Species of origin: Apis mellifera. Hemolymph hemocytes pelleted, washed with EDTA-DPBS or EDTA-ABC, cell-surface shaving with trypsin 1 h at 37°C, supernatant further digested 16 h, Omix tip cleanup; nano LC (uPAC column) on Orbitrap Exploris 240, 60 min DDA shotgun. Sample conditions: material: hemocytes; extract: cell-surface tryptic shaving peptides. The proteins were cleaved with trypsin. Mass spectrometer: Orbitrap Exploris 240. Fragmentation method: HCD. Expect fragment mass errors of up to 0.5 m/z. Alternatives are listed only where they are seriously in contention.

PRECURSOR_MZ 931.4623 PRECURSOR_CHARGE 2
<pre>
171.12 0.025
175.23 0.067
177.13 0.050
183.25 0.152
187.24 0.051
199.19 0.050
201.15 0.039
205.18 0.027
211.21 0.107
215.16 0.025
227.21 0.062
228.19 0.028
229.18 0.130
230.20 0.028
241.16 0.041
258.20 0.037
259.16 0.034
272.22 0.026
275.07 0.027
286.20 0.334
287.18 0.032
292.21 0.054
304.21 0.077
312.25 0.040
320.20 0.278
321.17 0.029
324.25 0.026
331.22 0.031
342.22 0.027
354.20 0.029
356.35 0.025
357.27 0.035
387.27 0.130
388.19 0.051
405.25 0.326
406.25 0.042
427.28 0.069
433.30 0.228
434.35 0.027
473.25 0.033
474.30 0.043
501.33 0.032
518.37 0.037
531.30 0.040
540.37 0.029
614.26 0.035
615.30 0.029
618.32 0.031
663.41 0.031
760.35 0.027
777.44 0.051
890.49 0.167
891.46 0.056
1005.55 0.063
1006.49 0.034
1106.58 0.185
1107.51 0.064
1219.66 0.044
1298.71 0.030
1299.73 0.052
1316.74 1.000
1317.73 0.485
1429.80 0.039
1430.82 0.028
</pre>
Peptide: IDGFIPITDINTEEER
Estimated probability: 99%
Lower-ranked matches: none close
PTMs: none
Formula: C81H128N20O30
Calculated mass: 1860.9105 Da
Error: -0.3 ppm
Bonds covered: 11 of 15
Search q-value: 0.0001
Protein: Enolase-phosphatase E1 (LOC411809, A0A7M7L4F2)
Position in protein: 78-93
Protein's organism: Apis mellifera
Residues whose order the peaks leave open: I1-D2, F4-I5, T12-E14
Matched peaks: y11 (1316.74); y11 isotope (1317.73); b3 (286.20); a4 (405.25); y3 or b4 (433.30); y9 (1106.58); y7 (890.49); b2 (229.18); b2-H2O (211.21); y2 (304.21); y1 (175.23); y9 isotope (1107.51); y8 (1005.55); y7 isotope (891.46); y11-NH3 (1299.73); y6 (777.44); y10 (1219.66); a2 (201.15); a3 (258.20); a5 (518.37); y8 isotope (1006.49); y5 (663.41); y11-H2O (1298.71); y6-NH3 (760.35)